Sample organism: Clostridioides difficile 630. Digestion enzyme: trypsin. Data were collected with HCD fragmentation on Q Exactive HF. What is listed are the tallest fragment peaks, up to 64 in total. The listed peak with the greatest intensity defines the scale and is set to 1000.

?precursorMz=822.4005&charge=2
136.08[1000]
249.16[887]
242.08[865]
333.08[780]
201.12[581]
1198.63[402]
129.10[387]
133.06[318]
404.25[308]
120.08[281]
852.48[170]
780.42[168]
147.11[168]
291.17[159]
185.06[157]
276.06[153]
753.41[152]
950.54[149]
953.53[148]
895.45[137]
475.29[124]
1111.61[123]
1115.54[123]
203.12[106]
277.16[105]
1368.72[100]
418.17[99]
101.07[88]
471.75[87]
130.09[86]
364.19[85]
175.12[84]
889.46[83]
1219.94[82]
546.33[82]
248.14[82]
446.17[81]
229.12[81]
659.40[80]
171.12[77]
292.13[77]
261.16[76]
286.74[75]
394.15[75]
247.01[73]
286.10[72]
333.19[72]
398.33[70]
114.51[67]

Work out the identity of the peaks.
129.10 -> y1-18; 130.09 -> y1-17; 136.08 -> Imm-Y; 147.11 -> y1; 276.06 -> b2; 291.17 -> y3; 333.08 -> b3; 404.25 -> y4; 418.17 -> a4; 446.17 -> b4; 753.41 -> y7; 852.48 -> y8; 953.53 -> y9; 1111.61 -> y11; 1198.63 -> y12; 1368.72 -> y14

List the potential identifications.
DC(cam)GLSSATVSYVLSGK
Confidence in the match: very strong

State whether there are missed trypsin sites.
Zero missed sites.

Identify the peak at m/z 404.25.
m/z 404.25, ion y4, the last 4 residues (LSGK), charge 1+.

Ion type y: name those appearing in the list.
y1, y3, y4, y7, y8, y9, y11, y12 and y14.